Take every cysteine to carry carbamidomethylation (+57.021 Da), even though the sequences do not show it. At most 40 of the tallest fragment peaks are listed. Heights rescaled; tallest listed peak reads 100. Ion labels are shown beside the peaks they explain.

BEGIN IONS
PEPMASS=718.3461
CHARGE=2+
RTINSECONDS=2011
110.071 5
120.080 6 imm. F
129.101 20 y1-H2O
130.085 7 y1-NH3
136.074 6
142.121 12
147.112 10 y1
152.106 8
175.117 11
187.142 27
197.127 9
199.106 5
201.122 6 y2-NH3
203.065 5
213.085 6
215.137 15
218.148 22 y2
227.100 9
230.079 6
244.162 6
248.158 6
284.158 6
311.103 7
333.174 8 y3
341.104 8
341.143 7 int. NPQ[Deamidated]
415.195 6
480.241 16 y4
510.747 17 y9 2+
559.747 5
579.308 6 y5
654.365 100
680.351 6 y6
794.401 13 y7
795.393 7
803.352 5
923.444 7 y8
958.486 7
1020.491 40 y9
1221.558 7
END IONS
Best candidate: VAMNPQ[Deamidated]NTVFDAK [leaning]; or VAMNPQN[Deamidated]TVFDAK [doubtful]
Same sequence; the site is what is uncertain.
Precursor neutral mass: 1434.678 Da

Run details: Species: Homo sapiens. Acquired with HCD fragmentation.